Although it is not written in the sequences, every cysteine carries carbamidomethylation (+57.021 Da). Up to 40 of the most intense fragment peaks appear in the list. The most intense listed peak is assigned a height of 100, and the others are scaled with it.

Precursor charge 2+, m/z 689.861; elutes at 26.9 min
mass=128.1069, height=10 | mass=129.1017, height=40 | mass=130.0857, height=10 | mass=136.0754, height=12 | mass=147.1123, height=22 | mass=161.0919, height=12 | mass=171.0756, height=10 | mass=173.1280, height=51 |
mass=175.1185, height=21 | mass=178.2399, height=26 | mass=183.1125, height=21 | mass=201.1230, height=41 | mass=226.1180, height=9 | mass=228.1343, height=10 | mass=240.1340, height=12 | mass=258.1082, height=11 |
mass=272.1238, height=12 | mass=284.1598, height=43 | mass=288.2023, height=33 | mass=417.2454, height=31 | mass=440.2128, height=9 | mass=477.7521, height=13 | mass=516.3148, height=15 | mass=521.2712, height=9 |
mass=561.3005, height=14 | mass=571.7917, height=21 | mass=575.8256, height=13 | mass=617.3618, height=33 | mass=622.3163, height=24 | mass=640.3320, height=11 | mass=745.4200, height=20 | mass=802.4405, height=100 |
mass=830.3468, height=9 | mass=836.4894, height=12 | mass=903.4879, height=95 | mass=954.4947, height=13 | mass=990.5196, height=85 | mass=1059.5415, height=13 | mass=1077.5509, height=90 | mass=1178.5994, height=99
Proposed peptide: VTTSSTGQTVELR
Probability: 99%
Competing matches: nothing close
Modifications: none; Cleavages seen: 12 of 12; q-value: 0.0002; Measured neutral mass: 1377.707 Da; Cleavage: one end was not made by the enzyme
Explained peaks: 802.4405 = y7, 1178.5994 = y11, 903.4879 = y8, 1077.5509 = y10, 990.5196 = y9, 173.1280 = a2, 284.1598 = b3-H2O, 201.1230 = b2, 288.2023 = y2, 617.3618 = y5, 417.2454 = y3, 175.1185 = y1, 183.1125 = b2-H2O, 745.4200 = y6, 516.3148 = y4, 1059.5415 = y10-H2O, 640.3320 = y12^2+

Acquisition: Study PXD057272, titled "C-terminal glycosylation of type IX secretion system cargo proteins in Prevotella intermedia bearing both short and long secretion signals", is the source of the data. Organism: Prevotella intermedia ATCC 25611 = DSM 20706. Cleavage enzyme: trypsin. Acquisition: HCD on Orbitrap Fusion Lumos.